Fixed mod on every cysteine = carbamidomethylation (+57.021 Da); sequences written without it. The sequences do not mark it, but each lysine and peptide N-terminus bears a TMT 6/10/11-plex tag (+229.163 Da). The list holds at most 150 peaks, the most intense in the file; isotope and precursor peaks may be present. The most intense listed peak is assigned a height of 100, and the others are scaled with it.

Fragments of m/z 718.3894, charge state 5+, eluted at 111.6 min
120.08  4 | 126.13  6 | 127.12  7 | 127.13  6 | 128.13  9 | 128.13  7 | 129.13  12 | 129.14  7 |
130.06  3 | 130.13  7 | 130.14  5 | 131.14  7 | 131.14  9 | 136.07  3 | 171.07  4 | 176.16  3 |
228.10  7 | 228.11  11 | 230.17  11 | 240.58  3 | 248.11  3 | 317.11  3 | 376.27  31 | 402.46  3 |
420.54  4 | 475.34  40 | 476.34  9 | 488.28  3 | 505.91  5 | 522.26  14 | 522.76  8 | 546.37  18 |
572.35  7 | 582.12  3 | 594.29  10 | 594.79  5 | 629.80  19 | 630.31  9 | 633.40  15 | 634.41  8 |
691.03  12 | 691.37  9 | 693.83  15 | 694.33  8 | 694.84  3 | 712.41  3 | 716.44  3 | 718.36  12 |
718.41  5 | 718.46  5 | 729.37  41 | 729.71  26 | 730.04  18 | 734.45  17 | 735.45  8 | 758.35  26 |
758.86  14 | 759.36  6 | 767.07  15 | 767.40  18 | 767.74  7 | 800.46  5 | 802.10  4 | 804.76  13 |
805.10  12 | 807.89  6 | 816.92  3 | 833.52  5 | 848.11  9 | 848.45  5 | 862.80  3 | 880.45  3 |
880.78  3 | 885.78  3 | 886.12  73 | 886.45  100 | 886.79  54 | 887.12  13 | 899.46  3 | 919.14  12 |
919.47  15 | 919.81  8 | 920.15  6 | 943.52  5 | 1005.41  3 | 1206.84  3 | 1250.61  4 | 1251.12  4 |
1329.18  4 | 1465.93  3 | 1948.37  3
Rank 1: AEPSRGTDSGAQEVVKDILEDVVTSAVK
Est. probability: 0.99
Other possibilities: none close
PTMs: only the fixed ones
Chemical formula: C146[13C]12H266N37[15N]3O53
Error: -15.5 ppm
Explained intensity: 84%
Cleavages seen: 17 of 27
Protein match: Brefeldin A-inhibited guanine nucleotide-exchange protein 2 (Arfgef2, A2A5R2)
Protein positions: 282-309
Fragment annotation:
- 376.27: y_1
- 475.34: y_2
- 546.37: y_3
- 633.40: y_4
- 734.45: y_5
- 833.52: y_6
- 522.26: b_8^2
- 594.29: b_10^2
- 629.80: b_11^2
- 693.83: b_12^2
- 758.35: b_13^2
- 807.89: b_14^2
- 691.03: b_16^3
- 729.37: b_17^3
- 767.07: b_18^3
- 804.76: b_19^3
- 886.12: b_21^3
- 919.14: b_22^3
- 716.44: y_5-18
- 572.35: internal VKD
- 230.17: whole tag
- 126.13: tag reporter
- 127.12: tag reporter
- 127.13: tag reporter
- 128.13: tag reporter
- 128.13: tag reporter
- 129.13: tag reporter
- 129.14: tag reporter
- 130.13: tag reporter
- 130.14: tag reporter
- 131.14: tag reporter
- 131.14: tag reporter
- 476.34: y_2+i
- 522.76: b_8^2+i
- 594.79: b_10^2+i
- 630.31: b_11^2+i
- 634.41: y_4+i
- 691.37: b_16^3+i
- 694.33: b_12^2+i
- 694.84: b_12^2+2i
- 729.71: b_17^3+i
- 730.04: b_17^3+2i
- 735.45: y_5+i
- 758.86: b_13^2+i
- 759.36: b_13^2+2i
- 767.40: b_18^3+i
- 767.74: b_18^3+2i
- 805.10: b_19^3+i
- 886.45: b_21^3+i
- 886.79: b_21^3+2i
- 887.12: b_21^3+3i
- 919.47: b_22^3+i
- 919.81: b_22^3+2i
- 920.15: b_22^3+3i

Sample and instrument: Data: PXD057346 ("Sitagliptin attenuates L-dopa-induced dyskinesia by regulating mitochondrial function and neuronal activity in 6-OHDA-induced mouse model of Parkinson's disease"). The material is from Mus musculus. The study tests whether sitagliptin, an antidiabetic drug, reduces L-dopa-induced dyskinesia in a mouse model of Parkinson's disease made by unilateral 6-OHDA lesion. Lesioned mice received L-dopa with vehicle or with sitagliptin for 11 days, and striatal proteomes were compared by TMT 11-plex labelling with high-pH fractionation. Conditions of this sample: run type: fraction series; material: striatum; mixed conditions: vehicle + L-dopa and sitagliptin + L-dopa; fraction: fraction 03. Protease: trypsin. The spectra come from Orbitrap Exploris 240, and fragmentation was by HCD.